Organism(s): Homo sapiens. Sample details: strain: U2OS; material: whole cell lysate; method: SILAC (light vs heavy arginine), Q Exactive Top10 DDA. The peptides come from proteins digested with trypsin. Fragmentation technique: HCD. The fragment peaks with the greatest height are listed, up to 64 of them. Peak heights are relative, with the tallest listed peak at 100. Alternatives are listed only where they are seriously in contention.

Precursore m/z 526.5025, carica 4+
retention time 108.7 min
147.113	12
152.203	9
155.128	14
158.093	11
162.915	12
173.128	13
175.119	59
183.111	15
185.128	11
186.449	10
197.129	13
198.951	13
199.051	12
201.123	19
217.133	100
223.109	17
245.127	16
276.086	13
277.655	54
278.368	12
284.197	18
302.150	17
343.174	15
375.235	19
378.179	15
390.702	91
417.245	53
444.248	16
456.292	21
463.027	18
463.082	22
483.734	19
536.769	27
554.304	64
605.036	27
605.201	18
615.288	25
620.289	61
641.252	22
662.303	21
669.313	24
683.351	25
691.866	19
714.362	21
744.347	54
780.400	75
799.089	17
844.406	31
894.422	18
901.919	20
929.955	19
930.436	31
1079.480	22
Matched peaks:
175.119  y1+
417.245  y3+
554.304  y4+
277.655  y4++
683.351  y5+
780.400  y6+
390.702  y6++
483.734  y8++
744.347  y12++
844.406  y14++
620.289  y16+++
669.313  y17+++
245.127  b2+
302.150  b3+
662.303  b12++
158.093  y1-NH3+
217.133  a2+
173.128  int. SI-CO
183.111  int. SI-H2O
201.123  int. SI
Assignment: PFGNSISRYN(+0.98)GEPEHIER, probability 0.99
PTMs: deamidation on N10
Chemical formula: C91H135N27O31
Calculated monoisotopic mass: 2101.9817 Da
Error: -0.4 ppm
Intensity explained: 59%
Observed mass: 2101.981 Da
Order not fixed by the main ion series: S5-I6, S7-N10, G11-E12, I16-E17